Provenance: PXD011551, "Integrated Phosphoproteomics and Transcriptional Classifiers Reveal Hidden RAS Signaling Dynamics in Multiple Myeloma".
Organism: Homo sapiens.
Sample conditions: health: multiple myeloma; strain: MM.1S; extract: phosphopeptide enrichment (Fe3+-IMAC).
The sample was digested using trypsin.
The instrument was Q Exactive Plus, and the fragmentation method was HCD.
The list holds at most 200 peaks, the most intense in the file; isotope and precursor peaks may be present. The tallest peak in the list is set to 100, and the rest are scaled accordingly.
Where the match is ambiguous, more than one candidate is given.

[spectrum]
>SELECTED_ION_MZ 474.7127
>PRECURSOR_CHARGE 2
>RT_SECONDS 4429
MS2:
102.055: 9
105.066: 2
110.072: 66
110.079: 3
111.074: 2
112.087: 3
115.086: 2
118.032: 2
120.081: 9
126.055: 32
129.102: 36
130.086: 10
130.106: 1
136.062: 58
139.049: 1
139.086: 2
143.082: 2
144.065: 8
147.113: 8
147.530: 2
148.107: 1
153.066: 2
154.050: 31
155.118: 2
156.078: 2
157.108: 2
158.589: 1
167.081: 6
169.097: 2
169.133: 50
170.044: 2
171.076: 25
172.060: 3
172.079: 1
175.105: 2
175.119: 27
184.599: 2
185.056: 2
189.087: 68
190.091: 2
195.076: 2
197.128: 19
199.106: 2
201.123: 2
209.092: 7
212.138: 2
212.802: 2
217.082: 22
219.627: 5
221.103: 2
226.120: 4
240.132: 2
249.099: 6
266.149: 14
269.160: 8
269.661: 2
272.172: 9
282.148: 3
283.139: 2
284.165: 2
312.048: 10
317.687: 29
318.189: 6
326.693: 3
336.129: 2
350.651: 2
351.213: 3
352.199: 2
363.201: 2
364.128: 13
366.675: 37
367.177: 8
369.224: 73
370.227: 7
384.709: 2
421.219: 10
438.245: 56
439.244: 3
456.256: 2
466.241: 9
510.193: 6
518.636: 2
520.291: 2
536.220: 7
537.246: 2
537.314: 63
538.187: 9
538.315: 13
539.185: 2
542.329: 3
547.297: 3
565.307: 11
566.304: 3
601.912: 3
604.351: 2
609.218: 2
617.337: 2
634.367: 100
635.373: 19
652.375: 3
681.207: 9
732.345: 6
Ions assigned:
y(6)-98 634.367
y(3) 369.224
a(2) 189.087
y(5)-98 537.314
y(4)-98 438.245
int. PV-28 169.133
y(6)^2 366.675
y(6)-98^2 317.687
y(1) 175.119
b(2) 217.082
int. PV 197.128
y(6)-98+i 635.373
y(5)-98+i 538.315
int. PVS[Phospho] 364.128
Imm-E 102.055
y(2) 272.172
y(5)-98^2 269.160
y(6)^2+i 367.177
y(4) 536.220
y(3)+i 370.227
y(6)-98^2+i 318.189
y(6) 732.345
y(4)-98^2 219.627
y(3)-18 351.213
Imm-R-17 112.087
y(4)-98+i 439.244
y(3)-17 352.199
y(5)-98^2+i 269.661
y(1)-18 157.108
a(2)+i 190.091
Match: SEPVS[Phospho]PPR
Confidence in the match: high
Modified residues: phosphorylation on S5 | Formula: C37H62N11O16P | Mass error: -0.5 ppm | Bond coverage: 5 of 7 | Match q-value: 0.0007 | Precursor neutral mass: 947.411 Da | Order not fixed by the main ion series: S1-E2, P3-V4